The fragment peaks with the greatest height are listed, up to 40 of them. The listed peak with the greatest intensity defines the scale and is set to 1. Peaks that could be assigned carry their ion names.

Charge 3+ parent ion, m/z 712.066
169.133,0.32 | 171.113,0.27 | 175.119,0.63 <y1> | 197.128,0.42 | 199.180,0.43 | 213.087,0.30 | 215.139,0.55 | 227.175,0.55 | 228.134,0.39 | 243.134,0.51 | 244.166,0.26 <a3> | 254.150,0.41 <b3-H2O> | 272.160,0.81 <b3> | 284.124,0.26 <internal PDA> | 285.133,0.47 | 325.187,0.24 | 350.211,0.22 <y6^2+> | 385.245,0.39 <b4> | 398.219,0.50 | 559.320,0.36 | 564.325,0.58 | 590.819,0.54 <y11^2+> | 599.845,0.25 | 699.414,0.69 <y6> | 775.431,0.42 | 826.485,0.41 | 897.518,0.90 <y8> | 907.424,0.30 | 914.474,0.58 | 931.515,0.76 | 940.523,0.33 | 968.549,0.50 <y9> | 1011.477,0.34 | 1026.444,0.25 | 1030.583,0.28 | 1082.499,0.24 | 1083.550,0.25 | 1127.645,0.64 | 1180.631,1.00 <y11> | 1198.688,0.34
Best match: TGILLANLGTPDAPTPEAVKR (prob. 0.90)
Modifications: none; Molecular formula: C94H160N26O30; Calculated mass: 2133.1794 Da; Share of listed intensity explained: 37%; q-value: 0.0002; Observed mass: 2133.176 Da

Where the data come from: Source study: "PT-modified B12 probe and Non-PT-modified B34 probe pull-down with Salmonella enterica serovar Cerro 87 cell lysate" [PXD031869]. The specimen is from Salmonella enterica subsp. enterica serovar Cerro. Conditions of this sample: strain: Cerro 87; material: cell lysate pull-down; medium: LB; treatment: PT-modified DNA probe B12 pull-down. The proteins underwent trypsin digestion. The instrument in this experiment was Q Exactive.